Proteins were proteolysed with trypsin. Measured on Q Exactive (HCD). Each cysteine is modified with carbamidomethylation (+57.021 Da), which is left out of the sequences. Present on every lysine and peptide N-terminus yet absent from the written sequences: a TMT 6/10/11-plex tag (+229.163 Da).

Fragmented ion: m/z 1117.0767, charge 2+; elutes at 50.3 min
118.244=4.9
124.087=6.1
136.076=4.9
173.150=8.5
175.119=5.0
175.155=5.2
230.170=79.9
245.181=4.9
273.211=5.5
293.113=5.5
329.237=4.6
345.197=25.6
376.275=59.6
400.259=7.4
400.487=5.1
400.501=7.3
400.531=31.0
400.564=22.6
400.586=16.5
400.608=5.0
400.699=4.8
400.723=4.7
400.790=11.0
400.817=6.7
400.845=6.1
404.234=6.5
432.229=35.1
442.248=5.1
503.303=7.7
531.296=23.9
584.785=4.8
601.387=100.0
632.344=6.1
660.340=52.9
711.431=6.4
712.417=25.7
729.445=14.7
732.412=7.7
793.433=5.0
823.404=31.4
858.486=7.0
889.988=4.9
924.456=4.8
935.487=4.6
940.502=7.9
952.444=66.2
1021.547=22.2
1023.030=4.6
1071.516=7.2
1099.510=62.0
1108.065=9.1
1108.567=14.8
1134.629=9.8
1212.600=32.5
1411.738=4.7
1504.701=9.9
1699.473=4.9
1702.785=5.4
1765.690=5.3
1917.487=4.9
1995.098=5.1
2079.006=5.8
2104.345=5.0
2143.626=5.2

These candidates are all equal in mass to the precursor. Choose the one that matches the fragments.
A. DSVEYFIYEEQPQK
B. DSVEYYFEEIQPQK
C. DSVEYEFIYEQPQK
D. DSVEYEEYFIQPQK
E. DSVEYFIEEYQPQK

C (DSVEYEFIYEQPQK). Matching the b and y ions to the spectrum gives 11 for A, 9 for B, 15 for C, 10 for D and 12 for E.

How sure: 99%
Fragment annotation: 376.275 [y1], 601.387 [y3], 729.445 [y4], 858.486 [y5], 1021.547 [y6], 1134.629 [y7], 345.197 [b1], 432.229 [b2], 531.296 [b3], 660.340 [b4], 823.404 [b5], 952.444 [b6], 1099.510 [b7], 1212.600 [b8], 1504.701 [b10], 711.431 [y4-18], 712.417 [y4-17], 632.344 [y8-18^2+], 404.234 [a2], 503.303 [a3], 924.456 [a6], 1071.516 [a7], 1108.065 [p-18^2+], 1108.567 [p-17^2+], 293.113 [int. EY], 136.076 [immonium Y], 230.170 [tag ion]